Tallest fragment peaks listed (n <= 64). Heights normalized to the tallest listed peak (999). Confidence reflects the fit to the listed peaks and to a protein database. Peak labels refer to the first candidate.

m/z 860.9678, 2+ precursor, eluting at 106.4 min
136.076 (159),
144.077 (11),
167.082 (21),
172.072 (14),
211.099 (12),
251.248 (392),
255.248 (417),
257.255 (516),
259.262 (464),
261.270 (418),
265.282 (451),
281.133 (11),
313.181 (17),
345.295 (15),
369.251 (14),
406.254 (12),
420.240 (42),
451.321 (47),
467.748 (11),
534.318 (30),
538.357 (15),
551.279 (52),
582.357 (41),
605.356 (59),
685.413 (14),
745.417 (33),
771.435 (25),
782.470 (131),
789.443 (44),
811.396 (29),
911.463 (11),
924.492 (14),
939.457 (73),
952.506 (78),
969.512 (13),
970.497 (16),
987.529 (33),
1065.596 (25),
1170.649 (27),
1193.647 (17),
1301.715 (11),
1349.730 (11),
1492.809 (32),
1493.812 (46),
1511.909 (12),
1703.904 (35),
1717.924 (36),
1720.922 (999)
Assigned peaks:
- y1, 451.321
- y2, 538.357
- y3, 685.413
- y4, 782.470
- y7, 1170.649
- b1, 420.240
- b2, 551.279
- b4, 811.396
- b5, 939.457
- a5, 911.463
- prec, 1720.922
- immonium Y, 136.076
Possible peptides:
#1 [+304.2071]-DMPYQPFSK[+304.2071] | strong
Calculated mass: 1719.9151 Da
Precursor mass error: +3.4 ppm
Explained intensity: 32%
Cleavages seen: 7 of 8
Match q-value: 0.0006
Species: Cricetulus griseus
Order taken from the database: P3-Y4
Likely interfering peptide: [+304.2071]-TQAPSYLQQNGVQNYMK[+304.2071] (3+, m/z 860.12): b2 534.318, y2 582.357, b3 605.356, y3 745.417, b5 789.443, b6 952.506, y5 987.529, b8 1193.647

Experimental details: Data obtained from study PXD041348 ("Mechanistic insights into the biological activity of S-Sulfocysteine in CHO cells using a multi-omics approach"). Sample organism: Cricetulus griseus. The study examines how S-sulfocysteine, a cysteine derivative used in feeds, is taken up and metabolized by antibody-producing CHO-K1 GS cells during a fed-batch process. Cells fed cysteine or S-sulfocysteine were sampled over culture days for metabolomics and TMT-based proteomics. These runs are high-pH fractions of one TMT-multiplexed day-10 proteome sample. The sample: run type: fraction series; strain: CHO-K1 GS; material: cells; extract: tryptic peptides, high pH reversed-phase fraction; fraction: fraction 3. Digest: trypsin. The peptides were measured on timsTOF Pro.